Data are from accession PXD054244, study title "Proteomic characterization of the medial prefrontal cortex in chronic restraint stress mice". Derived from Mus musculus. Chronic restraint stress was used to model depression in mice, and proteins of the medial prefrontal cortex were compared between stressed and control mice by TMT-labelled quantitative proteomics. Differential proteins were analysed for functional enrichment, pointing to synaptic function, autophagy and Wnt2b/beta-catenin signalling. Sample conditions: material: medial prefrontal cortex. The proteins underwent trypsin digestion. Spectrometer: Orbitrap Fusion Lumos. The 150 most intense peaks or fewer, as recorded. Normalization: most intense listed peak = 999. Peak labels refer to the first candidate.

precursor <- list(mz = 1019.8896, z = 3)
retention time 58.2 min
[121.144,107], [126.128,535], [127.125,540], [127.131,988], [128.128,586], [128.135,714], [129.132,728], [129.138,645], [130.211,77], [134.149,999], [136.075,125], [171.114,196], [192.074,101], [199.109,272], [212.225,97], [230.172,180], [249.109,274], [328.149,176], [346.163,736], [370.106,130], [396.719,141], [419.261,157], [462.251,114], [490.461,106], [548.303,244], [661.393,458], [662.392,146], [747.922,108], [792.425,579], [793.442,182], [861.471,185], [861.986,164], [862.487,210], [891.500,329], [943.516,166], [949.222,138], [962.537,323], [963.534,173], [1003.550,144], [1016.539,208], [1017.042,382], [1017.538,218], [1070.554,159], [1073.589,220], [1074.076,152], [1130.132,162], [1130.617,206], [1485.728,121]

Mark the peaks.
134.149 is reporter; 127.131 is reporter; 346.163 is y3; 129.132 is reporter; 128.135 is reporter; 129.138 is reporter; 128.128 is reporter; 792.425 is b4; 127.125 is reporter; 126.128 is reporter; 661.393 is b3; 1017.042 is b12++ M+1; 891.500 is b5; 962.537 is b6; 249.109 is y2; 199.109 is int PT; 548.303 is b2; 1017.538 is b12++ M+2; 1016.539 is b12++; 171.114 is int VA; 861.471 is b10++; 328.149 is y3-H2O; 963.534 is b6 M+1; 1070.554 is int PDK[+304.2071]DYF; 419.261 is b1; 662.392 is b3 M+1; 136.075 is immonium Y

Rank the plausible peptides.
1. [+304.2071]-NEIMVAPDK[+304.2071]DYFLIVIQNPTE, probability 0.99

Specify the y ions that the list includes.
y2 and y3.